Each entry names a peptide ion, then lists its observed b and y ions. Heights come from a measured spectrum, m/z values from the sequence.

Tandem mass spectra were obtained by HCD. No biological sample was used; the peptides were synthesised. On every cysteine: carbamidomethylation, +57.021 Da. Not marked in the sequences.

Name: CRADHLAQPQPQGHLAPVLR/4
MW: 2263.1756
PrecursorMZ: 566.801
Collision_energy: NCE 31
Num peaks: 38
175.1190 89 y1
242.6657 22 y4++
288.2030 16 y2
320.6346 629 b5++
377.1767 536 b6++
393.1892 15 b10+++
403.2558 79 y7++
412.6952 557 b7++
431.7665 47 y8++
438.2543 119 y12+++
468.2263 20 b12+++
476.7245 727 b8++
484.3242 294 y4
503.2031 154 b4
525.2509 35 b9++
532.9198 146 b14+++
544.3222 940 y10++
555.3613 319 y5
570.6145 78 b15+++
589.2802 133 b10++
594.2935 64 b16+++
608.3515 25 y11++
640.2620 584 b5
656.8779 999 y12++
668.4454 214 y6
701.8359 32 b12++
720.9072 33 y13++
730.3466 57 b13++
753.3461 69 b6
756.4257 181 y14++
798.8760 28 b14++
805.5043 40 y7
824.3832 130 b7
862.5258 97 y8
952.4418 89 b8
990.5844 18 y9
1087.6371 234 y10
1312.7484 39 y12

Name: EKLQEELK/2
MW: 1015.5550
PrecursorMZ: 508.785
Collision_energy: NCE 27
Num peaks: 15
147.1128 243 y1
258.1448 63 b2
260.1969 371 y2
371.2289 169 b3
380.2160 30 y6++
389.2395 96 y3
444.2635 278 y7++
499.2875 20 b4
518.2820 267 y4
628.3301 87 b5
646.3406 376 y5
757.3727 88 b6
759.4247 999 y6
870.4567 53 b7
887.5197 15 y7

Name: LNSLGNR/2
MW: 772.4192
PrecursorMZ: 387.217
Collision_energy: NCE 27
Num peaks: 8
175.1190 109 y1
228.1343 256 b2
289.1619 16 y2
315.1663 59 b3
346.1833 606 y3
459.2674 225 y4
546.2994 999 y5
660.3423 524 y6

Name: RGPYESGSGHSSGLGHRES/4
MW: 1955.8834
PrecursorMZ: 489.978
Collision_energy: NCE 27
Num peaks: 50
106.0499 11 y1
214.1299 120 b2
237.6266 12 b4++
264.6299 97 y4++
293.1406 151 y5++
302.1479 98 b5++
311.1826 67 b3
345.6639 39 b6++
349.6826 20 y6++
356.1723 87 y10+++
374.1747 10 b7++
375.1795 72 y11+++
378.1934 15 y7++
391.1936 68 y3
404.1902 80 y12+++
417.6907 17 b8++
421.7094 36 y8++
423.1973 169 y13+++
446.2014 69 b9++
452.2080 578 y14+++
465.2254 155 y9++
474.2459 727 b4
495.2222 32 y15+++
514.7308 61 b10++
522.9063 26 b16+++
528.2525 80 y4
533.7549 149 y10++
558.2469 26 b11++
562.2656 182 y11++
574.9400 18 b17+++
581.9276 12 y17+++
585.2739 200 y5
600.9347 15 y18+++
601.7629 15 b12++
603.2885 479 b5
605.7816 219 y12++
630.2736 294 b13++
634.2924 600 y13++
677.8083 999 y14++
686.8157 56 b14++
690.3206 50 b6
715.3264 67 b15++
742.3297 105 y15++
747.3420 70 b7
755.3795 17 y7
823.8613 12 y16++
834.3741 19 b8
842.4115 31 y8
891.3955 43 b9
929.4435 46 y9

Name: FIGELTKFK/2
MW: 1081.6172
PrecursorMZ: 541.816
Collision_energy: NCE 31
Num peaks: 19
147.1128 26 y1
261.1598 160 b2
262.1656 19 y4++
294.1812 51 y2
318.1812 35 b3
318.7076 3 y5++
395.2289 2 b7++
411.7396 46 y7++
422.2762 57 y3
447.2238 20 b4
468.2816 86 y8++
523.3239 81 y4
560.3079 4 b5
636.4079 104 y5
661.3555 4 b6
765.4505 44 y6
789.4505 12 b7
822.4720 999 y7
935.5560 66 y8

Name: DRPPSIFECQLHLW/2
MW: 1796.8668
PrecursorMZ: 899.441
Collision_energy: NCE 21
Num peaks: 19
205.0972 12 y1
272.1353 65 b2
318.1812 36 y2
455.2401 84 y3
568.3242 18 y4
666.3569 18 b6
672.3243 15 b11++
696.3828 8 y5
740.8537 574 b12++
763.8766 15 y12++
797.3958 999 b13++
813.4254 17 b7
841.9272 290 y13++
856.4134 35 y6
942.4680 21 b8
985.4560 10 y7
1132.5244 9 y8
1230.5571 12 b10
1343.6412 46 b11

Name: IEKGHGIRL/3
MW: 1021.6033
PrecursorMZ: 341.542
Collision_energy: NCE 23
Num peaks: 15
132.1019 2 y1
243.1339 53 b2
283.1583 23 b5++
288.2030 18 y2
298.1874 61 y5++
311.6690 3 b6++
326.6981 79 y6++
390.7456 453 y7++
401.2871 19 y3
446.2616 730 b8++
455.2669 999 y8++
458.3085 191 y4
595.3674 47 y5
622.3307 3 b6
652.3889 204 y6

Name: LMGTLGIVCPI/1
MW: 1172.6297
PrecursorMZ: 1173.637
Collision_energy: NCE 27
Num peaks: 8
229.1547 676 y2
389.1853 999 y3
403.2010 196 b4
516.2850 157 b5
573.3065 585 b6
686.3906 683 b7
785.4590 676 b8
945.4896 600 b9

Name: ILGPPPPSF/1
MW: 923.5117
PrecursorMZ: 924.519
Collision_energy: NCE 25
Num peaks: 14
166.0863 2 y1
253.1183 3 y2
284.1969 17 b3
350.1711 25 y3
381.2496 32 b4
447.2238 216 y4
478.3024 153 b5
544.2766 837 y5
575.3552 85 b6
641.3293 999 y6
672.4079 16 b7
698.3508 618 y7
759.4399 83 b8
811.4349 39 y8

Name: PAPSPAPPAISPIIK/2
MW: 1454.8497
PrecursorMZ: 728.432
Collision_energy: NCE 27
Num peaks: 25
147.1128 52 y1
169.0972 185 b2
260.1969 47 y2
266.1499 42 b3
353.1819 427 b4
450.2347 33 b5
468.2999 538 y9++
470.3337 50 y4
503.8184 15 y10++
521.2719 120 b6
552.3448 410 y11++
557.3657 50 y5
595.8608 87 y12++
618.3246 18 b7
644.3872 999 y13++
679.9058 151 y14++
838.5397 82 y8
899.4985 21 b10
935.5924 497 y9
986.5306 32 b11
1006.6295 37 y10
1103.6823 299 y11
1190.7144 56 y12
1196.6674 32 b13
1287.7671 72 y13

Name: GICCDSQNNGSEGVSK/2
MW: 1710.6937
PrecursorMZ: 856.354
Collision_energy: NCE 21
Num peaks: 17
147.1128 115 y1
234.1448 702 y2
331.1435 296 b3
390.2347 276 y4
519.2773 99 y5
606.2010 92 b5
606.3093 113 y6
663.3308 204 y7
771.3014 999 y14++
777.3737 142 y8
821.2916 128 b7
891.4166 238 y9
1106.5072 213 y11
1221.5342 141 y12
1381.5648 285 y13
1478.5635 101 b14
1565.5955 77 b15

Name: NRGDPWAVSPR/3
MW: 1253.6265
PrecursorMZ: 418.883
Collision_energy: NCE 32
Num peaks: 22
136.5895 3 y2++
175.1190 161 y1
180.1055 5 y3++
222.1035 29 b4++
229.6397 16 y4++
270.6299 22 b5++
271.1513 46 b2
272.1717 168 y2
328.1728 35 b3
359.2037 468 y3
363.6695 55 b6++
399.1881 48 b7++
406.7243 4 y7++
443.1997 959 b4
448.7223 3 b8++
458.2722 771 y4
529.3093 999 y5
540.2525 503 b5
570.7991 5 y10++
715.3886 56 y6
726.3318 135 b6
797.3689 99 b7

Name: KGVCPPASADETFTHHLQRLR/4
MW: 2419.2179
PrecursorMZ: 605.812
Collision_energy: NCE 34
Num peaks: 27
175.1190 550 y1
271.6414 70 b5++
285.1921 51 b3
288.2030 111 y2
320.1678 139 b6++
354.2090 112 y8+++
399.2024 70 b8++
403.2318 73 y9+++
411.7565 99 y6++
445.2228 999 b4
480.2859 246 y7++
530.8098 328 y8++
542.2755 735 b5
604.3440 526 y9++
626.9905 62 y16+++
654.8678 795 y10++
659.3414 131 y17+++
710.3654 525 b7
719.3891 760 y11++
776.9026 995 y12++
797.3975 169 b8
812.4211 468 y13++
855.9371 831 y14++
868.4346 71 b9
891.4557 252 y15++
939.9821 114 y16++
983.4615 114 b10

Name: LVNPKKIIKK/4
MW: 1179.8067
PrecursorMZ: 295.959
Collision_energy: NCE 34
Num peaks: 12
147.1128 974 y1
213.1598 55 b2
275.2078 794 y2
379.2866 176 y6++
388.2918 416 y3
427.8129 999 y7++
453.8104 70 b8++
484.8344 122 y8++
501.3759 506 y4
629.4709 850 y5
757.5658 417 y6
854.6186 152 y7